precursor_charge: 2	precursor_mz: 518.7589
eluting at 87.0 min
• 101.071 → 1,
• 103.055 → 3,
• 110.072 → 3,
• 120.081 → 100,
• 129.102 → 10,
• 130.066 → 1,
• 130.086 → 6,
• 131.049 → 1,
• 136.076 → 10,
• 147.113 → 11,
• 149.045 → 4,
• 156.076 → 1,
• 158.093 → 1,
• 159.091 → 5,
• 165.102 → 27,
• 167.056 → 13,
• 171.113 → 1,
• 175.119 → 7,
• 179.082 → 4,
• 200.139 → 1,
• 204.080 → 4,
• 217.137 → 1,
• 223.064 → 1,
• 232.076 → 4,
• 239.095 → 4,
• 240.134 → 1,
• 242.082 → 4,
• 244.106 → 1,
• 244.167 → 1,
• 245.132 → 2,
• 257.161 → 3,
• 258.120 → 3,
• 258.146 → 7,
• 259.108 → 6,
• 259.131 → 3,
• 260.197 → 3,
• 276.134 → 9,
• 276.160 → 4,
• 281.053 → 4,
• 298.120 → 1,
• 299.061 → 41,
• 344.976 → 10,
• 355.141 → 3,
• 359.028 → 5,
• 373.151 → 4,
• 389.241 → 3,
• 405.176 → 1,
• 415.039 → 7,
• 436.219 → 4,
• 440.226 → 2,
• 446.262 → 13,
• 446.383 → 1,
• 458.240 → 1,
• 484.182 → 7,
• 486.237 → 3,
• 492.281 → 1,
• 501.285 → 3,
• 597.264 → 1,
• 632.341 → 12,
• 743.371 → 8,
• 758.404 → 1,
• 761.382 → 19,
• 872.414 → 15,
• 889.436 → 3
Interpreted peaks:
147.11 → y1
276.16 → y2
389.24 → y3
446.26 → y4
632.34 → y5
761.38 → y6
889.44 → y7
276.13 → b2
405.18 → b3
129.10 → y1-H2O
130.09 → y1-NH3
258.15 → y2-H2O
259.13 → y2-NH3
743.37 → y6-H2O
872.41 → y7-NH3
436.22 → y7-H2O(2+)
258.12 → b2-H2O
259.11 → b2-NH3
171.11 → GL internal
244.11 → WG internal
355.14 → EWG-H2O internal
373.15 → EWG internal
486.24 → EWGL internal
101.07 → immonium Q
120.08 → immonium F
159.09 → immonium W
Best candidate: FQEWGLEK [99%]
Modified residues: none
Formula: C49H69N11O14
Calculated monoisotopic mass: 1035.5025 Da
Explained intensity: 57%
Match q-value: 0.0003
Measured neutral mass: 1035.503 Da
Order taken from the database: none

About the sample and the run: Enzymatic digestion was performed using trypsin. The experiment used Q Exactive as its mass spectrometer.